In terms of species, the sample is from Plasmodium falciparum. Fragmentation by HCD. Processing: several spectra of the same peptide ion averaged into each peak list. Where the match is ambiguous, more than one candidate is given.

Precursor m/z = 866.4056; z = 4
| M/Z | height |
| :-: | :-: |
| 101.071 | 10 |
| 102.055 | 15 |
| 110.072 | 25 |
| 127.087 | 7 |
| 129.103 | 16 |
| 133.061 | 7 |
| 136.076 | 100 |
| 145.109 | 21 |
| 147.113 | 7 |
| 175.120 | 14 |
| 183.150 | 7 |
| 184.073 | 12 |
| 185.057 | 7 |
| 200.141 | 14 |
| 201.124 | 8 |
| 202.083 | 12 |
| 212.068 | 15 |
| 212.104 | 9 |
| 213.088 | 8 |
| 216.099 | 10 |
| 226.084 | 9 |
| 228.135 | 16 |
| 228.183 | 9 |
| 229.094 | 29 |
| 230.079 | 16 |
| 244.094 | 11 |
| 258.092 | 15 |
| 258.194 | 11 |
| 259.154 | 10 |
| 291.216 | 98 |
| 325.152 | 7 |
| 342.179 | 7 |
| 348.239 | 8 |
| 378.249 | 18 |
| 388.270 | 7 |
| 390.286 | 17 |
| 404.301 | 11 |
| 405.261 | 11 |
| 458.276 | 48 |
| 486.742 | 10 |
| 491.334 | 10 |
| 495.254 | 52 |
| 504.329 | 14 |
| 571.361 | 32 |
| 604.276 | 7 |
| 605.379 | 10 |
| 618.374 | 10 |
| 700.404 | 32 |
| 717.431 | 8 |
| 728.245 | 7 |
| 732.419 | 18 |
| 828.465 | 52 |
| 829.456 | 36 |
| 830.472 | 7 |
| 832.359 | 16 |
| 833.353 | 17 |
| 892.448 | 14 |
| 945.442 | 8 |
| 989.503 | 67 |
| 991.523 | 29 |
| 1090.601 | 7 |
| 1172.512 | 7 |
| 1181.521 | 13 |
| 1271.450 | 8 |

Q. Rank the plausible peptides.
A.
* [iTRAQ4plex]-LAEIEQYVNSNNNHNSC[Carbamidomethyl]NDIPC[Carbamidomethyl]NNNVK[iTRAQ4plex] [0.99]

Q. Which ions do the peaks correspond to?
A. Imm-Q (101.071) | Imm-E (102.055) | Imm-H (110.072) | Imm-Y (136.076) | tag ion (145.109) | int NS-H2O (184.073) | int NS (202.083) | int NN (229.094) | int ND (230.079) | int PC[Carbamidomethyl] (258.092) | b1 (258.194) | y1 (291.216) | y2 (390.286) | b3 (458.276) | y7-NH3++ (486.742) | y7++ (495.254) | y3 (504.329) | b4 (571.361) | y4 (618.374) | b5 (700.404) | y5 (732.419) | b6 (828.465) | b6 isotope (829.456) | b6 2nd isotope (830.472) | y6 (892.448) | y7 (989.503) | b7 (991.523) | b8 (1090.601) | b19-NH3++ (1172.512)

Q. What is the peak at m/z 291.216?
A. It is y1 at m/z 291.216: the last residue (K), charge 1+.

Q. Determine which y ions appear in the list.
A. y1, y2, y3, y4, y5, y6 and y7.

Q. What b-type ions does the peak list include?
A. b1, b3, b4, b5, b6, b7 and b8.